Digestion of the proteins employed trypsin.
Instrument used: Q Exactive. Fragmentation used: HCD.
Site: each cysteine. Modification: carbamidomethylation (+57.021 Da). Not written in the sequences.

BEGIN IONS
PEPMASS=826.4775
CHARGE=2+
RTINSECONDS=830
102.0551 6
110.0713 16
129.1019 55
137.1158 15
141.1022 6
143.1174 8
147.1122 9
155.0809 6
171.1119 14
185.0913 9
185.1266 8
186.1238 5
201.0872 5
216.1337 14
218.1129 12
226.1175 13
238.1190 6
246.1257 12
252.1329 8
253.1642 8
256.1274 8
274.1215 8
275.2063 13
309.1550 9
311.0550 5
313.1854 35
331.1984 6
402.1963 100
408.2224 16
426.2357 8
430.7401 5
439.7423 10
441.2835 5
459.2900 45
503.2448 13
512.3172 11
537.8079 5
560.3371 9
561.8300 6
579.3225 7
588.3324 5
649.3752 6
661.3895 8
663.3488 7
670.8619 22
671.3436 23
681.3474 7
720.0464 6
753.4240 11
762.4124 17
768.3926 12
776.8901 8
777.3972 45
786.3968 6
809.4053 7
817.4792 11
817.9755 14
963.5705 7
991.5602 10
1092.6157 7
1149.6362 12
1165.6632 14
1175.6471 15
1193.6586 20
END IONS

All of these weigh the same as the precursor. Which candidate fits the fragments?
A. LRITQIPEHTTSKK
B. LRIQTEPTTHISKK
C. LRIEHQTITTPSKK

C; LRIEHQTITTPSKK. b and y ions that find a matching peak: 3 for A, 3 for B and 12 for C.

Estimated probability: 0.99
Marked peaks: 147.1122 y1; 275.2063 y2; 459.2900 y4; 560.3371 y5; 661.3895 y6; 512.3172 b4; 649.3752 b5; 439.7423 b7^2; 991.5602 b8; 1092.6157 b9; 1193.6586 b10; 753.4240 b13^2; 129.1019 y1-H2O; 441.2835 y4-H2O; 253.1642 b2-NH3; 430.7401 b7-H2O^2; 537.8079 b9-H2O^2; 1175.6471 b10-H2O; 588.3324 b10-H2O^2; 963.5705 a8; 1165.6632 a10; 313.1854 PSK internal; 102.0551 immonium E; 110.0713 immonium H